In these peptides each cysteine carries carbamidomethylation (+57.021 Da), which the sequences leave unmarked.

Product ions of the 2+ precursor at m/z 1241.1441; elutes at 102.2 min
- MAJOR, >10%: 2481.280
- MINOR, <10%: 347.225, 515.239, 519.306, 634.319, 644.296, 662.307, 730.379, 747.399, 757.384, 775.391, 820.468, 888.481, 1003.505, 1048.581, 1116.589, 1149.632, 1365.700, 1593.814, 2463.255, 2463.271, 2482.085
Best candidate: LGSAADFLLDISETDLSTLTASIK (confidence 90%)
Molecular formula: C109H181N25O40; Precursor error: -6.5 ppm; Intensity explained: 94%; Cleavages seen: 11 of 23; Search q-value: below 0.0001; Protein's organism: Bos taurus; Precursor neutral mass: 2480.274 Da
Labelled peaks: 347.225: y3 | 515.239: b6 | 519.306: y5 | 634.319: a7 | 644.296: b7-H2O | 662.307: b7 | 747.399: a8 | 757.384: b8-H2O | 775.391: b8 | 820.468: y8 | 888.481: b9 | 1003.505: b10 | 1048.581: y10 | 1116.589: b11 | 1149.632: y11 | 1365.700: y13 | 1593.814: y15 | 2481.280: parent

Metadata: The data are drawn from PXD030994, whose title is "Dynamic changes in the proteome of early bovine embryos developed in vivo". Sample from Bos taurus. Experimental condition: strain: Holstein (donor dams); material: pooled embryos; setting: developed in vivo; time: blastocyst. The protease used was trypsin. MS instrument: timsTOF Pro.